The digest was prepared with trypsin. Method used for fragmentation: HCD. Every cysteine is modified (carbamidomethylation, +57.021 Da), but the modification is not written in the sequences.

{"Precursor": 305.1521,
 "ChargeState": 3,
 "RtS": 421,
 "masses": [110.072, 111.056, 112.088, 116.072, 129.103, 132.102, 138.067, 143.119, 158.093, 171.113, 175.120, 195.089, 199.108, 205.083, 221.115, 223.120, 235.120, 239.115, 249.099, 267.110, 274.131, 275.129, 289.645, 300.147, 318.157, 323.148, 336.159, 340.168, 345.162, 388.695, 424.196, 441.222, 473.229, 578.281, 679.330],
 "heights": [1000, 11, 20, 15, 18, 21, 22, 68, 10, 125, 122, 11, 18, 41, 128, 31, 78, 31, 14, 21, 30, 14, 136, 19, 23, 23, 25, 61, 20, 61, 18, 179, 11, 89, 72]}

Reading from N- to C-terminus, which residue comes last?
Arginine [R].

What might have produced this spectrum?
HPTHHER - 0.99

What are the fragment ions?
110.072 is imm(H); 441.222 is y3; 289.645 is y4 2+; 221.115 is y3 2+; 171.113 is int(PT-CO); 175.120 is y1; 578.281 is y4; 235.120 is b2; 679.330 is y5; 388.695 is y6 2+; 340.168 is y5 2+; 239.115 is int(TH); 318.157 is b3-H2O; 267.110 is int(HE); 112.088 is imm(R-NH3); 424.196 is y3-NH3; 199.108 is int(PT); 275.129 is int(HH); 249.099 is int(HE-H2O); 473.229 is b4; 158.093 is y1-NH3

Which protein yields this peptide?
Protein AF-17 (MLLT6, P55198), residues 230 to 236.

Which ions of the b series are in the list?
b2 and b4.